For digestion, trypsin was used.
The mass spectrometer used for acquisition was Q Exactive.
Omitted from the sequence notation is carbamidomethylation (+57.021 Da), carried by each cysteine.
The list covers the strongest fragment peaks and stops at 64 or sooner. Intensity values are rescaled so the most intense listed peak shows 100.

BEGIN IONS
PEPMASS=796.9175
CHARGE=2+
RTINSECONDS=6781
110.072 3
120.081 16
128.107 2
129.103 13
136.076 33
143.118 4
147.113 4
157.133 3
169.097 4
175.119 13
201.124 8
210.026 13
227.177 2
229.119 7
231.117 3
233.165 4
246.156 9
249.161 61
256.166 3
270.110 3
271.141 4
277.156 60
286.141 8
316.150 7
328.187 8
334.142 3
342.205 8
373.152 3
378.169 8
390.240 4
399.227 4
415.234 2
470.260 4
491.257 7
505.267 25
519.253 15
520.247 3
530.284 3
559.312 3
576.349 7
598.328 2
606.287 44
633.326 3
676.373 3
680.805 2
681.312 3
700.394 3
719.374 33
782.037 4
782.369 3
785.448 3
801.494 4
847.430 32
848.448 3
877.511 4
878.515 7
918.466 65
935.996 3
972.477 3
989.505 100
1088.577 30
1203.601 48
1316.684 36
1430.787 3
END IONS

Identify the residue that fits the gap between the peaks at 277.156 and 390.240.
The residue matching the gap of 113.084 is leucine or isoleucine (L/I), residue mass 113.084.

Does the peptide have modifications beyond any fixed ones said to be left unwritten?
The answer is no.

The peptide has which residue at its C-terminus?
R (arginine).

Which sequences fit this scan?
YLLDVAAQLSGSEAR 99%

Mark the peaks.
136.076 Y immonium, 175.119 y(1), 201.124 internal-LS, 227.177 internal-LL, 229.119 internal-LD, 246.156 y(2), 249.161 a(2), 271.141 internal-AAQ, 277.156 b(2), 286.141 internal-DVA, 328.187 internal-LDV, 342.205 internal-LLD, 390.240 b(3), 399.227 internal-LDVA, 505.267 b(4), 519.253 y(5), 606.287 y(6), 719.374 y(7), 847.430 y(8), 918.466 y(9), 972.477 y(10)-17, 989.505 y(10), 1088.577 y(11), 1203.601 y(12), 1316.684 y(13)

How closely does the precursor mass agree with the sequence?
Against the calculated m/z of 796.9176, the error is -0.1 ppm.

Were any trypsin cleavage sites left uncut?
It has none.

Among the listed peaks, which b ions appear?
b2, b3 and b4.

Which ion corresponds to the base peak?
The ion y(10) gives the peak at m/z 989.505; it corresponds to the last 10 residues (AAQLSGSEAR), charge 1+.